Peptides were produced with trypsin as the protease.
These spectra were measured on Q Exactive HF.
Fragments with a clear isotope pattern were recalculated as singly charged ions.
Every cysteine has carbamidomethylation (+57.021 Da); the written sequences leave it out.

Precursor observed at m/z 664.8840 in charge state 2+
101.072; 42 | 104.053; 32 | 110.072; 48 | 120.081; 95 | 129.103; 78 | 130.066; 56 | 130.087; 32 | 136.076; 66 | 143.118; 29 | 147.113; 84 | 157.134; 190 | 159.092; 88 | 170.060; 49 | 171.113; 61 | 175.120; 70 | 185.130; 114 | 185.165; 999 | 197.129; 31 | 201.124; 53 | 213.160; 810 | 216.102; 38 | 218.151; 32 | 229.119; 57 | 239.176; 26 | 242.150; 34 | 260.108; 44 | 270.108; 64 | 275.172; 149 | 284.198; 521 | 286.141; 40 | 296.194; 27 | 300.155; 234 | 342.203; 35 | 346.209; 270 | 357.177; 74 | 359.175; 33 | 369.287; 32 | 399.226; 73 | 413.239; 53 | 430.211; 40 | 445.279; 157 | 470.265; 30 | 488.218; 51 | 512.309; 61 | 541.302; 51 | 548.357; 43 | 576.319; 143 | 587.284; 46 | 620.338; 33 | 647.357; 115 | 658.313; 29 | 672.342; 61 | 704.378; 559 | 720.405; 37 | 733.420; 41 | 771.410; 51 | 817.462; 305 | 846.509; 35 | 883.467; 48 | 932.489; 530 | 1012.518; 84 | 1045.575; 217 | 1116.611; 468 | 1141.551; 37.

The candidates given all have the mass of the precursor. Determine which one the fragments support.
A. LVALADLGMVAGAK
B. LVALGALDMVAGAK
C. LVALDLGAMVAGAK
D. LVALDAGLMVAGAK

(C)
Series b and y, matched ions: 11 for A, 11 for B, 15 for C and 13 for D.

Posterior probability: 99%
Ions assigned:
- 147.113: y1
- 218.151: y2
- 275.172: y3
- 346.209: y4
- 445.279: y5
- 576.319: y6
- 647.357: y7
- 704.378: y8
- 817.462: y9
- 932.489: y10
- 1045.575: y11
- 1116.611: y12
- 213.160: b2
- 284.198: b3
- 512.309: b5
- 129.103: y1-H2O
- 130.087: y1-NH3
- 201.124: y2-NH3
- 185.165: a2
- 143.118: int. VA-CO
- 157.134: int. AL-CO
- 171.113: int. VA
- 185.130: int. AL
- 229.119: int. LD
- 242.150: int. LGA
- 260.108: int. GAM
- 286.141: int. DLG
- 300.155: int. ALD
- 342.203: int. LDL
- 357.177: int. DLGA
- 359.175: int. GAMV
- 399.226: int. VALD
- 413.239: int. ALDL
- 104.053: Imm-M